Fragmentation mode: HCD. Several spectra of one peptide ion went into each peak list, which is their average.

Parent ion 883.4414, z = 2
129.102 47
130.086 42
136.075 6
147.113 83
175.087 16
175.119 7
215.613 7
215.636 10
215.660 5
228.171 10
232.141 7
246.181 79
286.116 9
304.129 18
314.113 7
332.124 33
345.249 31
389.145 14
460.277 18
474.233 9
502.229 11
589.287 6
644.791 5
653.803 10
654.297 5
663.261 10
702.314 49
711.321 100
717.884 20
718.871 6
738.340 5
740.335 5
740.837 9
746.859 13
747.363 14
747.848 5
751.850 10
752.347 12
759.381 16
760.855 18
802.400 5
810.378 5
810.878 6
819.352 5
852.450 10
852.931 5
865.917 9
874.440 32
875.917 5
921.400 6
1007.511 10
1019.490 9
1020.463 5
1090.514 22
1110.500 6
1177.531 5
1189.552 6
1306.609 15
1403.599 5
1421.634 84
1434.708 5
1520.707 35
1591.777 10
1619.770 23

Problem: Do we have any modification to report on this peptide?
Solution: Yep: oxidation on E2.

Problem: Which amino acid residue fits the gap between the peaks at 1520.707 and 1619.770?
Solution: The distance between the peaks is 99.063, which fits the residue mass of valine (V), 99.068.

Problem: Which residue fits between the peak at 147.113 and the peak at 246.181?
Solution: Gap 99.068: valine (V), residue mass 99.068.

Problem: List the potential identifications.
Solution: WE(+15.99)GITRPYSAEDVVK (0.99)

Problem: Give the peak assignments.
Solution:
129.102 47 y_1-18
130.086 42 y_1-17
136.075 6 immonium Y
147.113 83 y_1
175.087 16 ?
175.119 7 ?
215.613 7 ?
215.636 10 ?
215.660 5 ?
228.171 10 y_2-18
232.141 7 ?
246.181 79 y_2
286.116 9 ?
304.129 18 a_2
314.113 7 b_2-18
332.124 33 b_2
345.249 31 y_3
389.145 14 b_3
460.277 18 y_4
474.233 9 a_4
502.229 11 b_4
589.287 6 b_10^2
644.791 5 ?
653.803 10 b_11^2
654.297 5 b_11^2 isotope
663.261 10 internal PYSAED
702.314 49 b_12-18^2
711.321 100 b_12^2
717.884 20 y_13^2
718.871 6 ?
738.340 5 ?
740.335 5 ?
740.837 9 ?
746.859 13 ?
747.363 14 ?
747.848 5 ?
751.850 10 b_13-18^2
752.347 12 b_13-17^2
759.381 16 b_6
760.855 18 b_13^2
802.400 5 ?
810.378 5 b_14^2
810.878 6 b_14^2 isotope
819.352 5 ?
852.450 10 ?
852.931 5 ?
865.917 9 ?
874.440 32 p-18^2
875.917 5 ?
921.400 6 ?
1007.511 10 y_9
1019.490 9 b_8
1020.463 5 ?
1090.514 22 ?
1110.500 6 ?
1177.531 5 ?
1189.552 6 ?
1306.609 15 b_11
1403.599 5 ?
1421.634 84 b_12
1434.708 5 ?
1520.707 35 b_13
1591.777 10 a_14
1619.770 23 b_14

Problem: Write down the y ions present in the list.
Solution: y1, y2, y3, y4, y9 and y13.

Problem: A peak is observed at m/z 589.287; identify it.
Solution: Ion b_10^2 is the peak at m/z 589.287: the first 10 residues (WEGITRPYSA), charge 2+.